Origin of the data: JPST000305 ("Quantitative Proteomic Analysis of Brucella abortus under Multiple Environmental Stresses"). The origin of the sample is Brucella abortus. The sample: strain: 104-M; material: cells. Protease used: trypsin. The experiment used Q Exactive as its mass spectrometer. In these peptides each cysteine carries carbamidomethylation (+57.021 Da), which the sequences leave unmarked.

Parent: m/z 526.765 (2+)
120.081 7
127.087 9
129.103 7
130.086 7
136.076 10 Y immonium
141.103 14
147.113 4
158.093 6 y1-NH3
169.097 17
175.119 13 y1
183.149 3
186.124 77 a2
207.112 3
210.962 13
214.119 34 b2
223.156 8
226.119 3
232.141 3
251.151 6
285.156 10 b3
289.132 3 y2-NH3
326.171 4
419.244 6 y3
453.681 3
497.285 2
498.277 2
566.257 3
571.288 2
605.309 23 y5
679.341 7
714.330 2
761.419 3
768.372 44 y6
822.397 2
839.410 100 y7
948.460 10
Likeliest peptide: NVAYGELMR - 99%
PTMs: none
Share of listed intensity explained: 69%
Source protein: Biopolymer transport protein ExbD (BruAb1_1654, Q57BL0)
Taxon: Brucella abortus
Measured neutral mass: 1051.515 Da